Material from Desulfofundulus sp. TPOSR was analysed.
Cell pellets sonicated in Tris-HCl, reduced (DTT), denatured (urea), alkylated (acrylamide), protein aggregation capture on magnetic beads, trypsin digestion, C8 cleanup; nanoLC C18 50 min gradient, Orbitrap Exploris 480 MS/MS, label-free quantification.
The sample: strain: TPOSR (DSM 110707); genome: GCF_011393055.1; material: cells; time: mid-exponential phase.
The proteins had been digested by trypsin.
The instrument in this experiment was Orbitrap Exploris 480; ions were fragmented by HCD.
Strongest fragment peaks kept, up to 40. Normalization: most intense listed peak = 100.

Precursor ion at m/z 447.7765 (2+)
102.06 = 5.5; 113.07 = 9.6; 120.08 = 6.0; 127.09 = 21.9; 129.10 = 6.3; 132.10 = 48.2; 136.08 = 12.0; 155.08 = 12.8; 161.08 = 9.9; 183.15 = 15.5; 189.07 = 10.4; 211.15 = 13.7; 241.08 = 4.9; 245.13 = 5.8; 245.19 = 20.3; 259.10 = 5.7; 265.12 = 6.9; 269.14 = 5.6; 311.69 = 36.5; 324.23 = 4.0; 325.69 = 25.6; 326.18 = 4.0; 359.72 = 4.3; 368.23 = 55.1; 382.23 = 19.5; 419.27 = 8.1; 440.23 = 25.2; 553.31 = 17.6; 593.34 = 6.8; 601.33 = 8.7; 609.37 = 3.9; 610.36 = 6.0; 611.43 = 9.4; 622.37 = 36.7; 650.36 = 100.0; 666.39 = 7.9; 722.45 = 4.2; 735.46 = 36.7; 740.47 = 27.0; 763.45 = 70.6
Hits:
- GPERPLLL	0.99
Chemical formula: C41H71N11O11; Theoretical neutral mass: 893.5335 Da; Mass error: +5.6 ppm; Bonds covered: 7 of 7; Source protein: Peptidase T-like protein (SAMN02745219_02233, A0A1M6I7I3)
What each peak is: imm E (102.06), a2 (127.09), y1 (132.10), b2 (155.08), internal PL-CO (183.15), internal PL (211.15), y2 (245.19), b5++ (269.14), internal PLL (324.23), b6++ (325.69), b7++ (382.23), y7++ (419.27), b4 (440.23), internal PERPL (593.34), y5 (611.43), a6 (622.37), b6 (650.36), y6-H2O (722.45), a7 (735.46), y6 (740.47), b7 (763.45)